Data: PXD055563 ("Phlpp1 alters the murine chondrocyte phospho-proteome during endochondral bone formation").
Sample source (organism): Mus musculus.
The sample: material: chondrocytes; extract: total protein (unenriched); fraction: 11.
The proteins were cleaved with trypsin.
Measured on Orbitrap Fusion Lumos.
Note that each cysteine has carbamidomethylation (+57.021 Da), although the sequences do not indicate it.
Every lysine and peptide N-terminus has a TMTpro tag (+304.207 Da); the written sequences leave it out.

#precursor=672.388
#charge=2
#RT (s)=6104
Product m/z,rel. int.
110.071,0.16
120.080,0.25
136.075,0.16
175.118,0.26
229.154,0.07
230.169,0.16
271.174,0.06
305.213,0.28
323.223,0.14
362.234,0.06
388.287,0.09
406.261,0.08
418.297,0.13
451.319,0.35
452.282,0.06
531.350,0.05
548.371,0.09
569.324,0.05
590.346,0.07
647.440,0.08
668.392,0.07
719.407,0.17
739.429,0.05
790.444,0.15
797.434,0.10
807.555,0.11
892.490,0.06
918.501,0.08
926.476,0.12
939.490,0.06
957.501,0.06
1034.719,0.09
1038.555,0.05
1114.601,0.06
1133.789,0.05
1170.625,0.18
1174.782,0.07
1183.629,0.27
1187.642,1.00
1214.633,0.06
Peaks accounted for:
| m/z | ion |
|---|---|
| 175.118 | y1 +R |
| 892.490 | y8 |
| 452.282 | b1 +F |
| 739.429 | b4 +LSS |
| 957.501 | b6 +MS |
| 271.174 | y2-NH3 |
| 939.490 | b6-H2O |
| 1038.555 | b7-H2O |
| 120.080 | immonium F |
| 305.213 | whole tag |
Candidate: FLSSMSVLR
Confidence: 0.99
Also possible: none in contention
Modified residues: only the fixed ones | Elemental formula: C54[13C]7H103N13[15N]2O16S | Theoretical neutral mass: 1342.7603 Da | From protein: Cyclin-A2 (Ccna2, P51943) | Location: 232-240 | Stretches of unproven order: L2-S4, M5-S6, V7-L8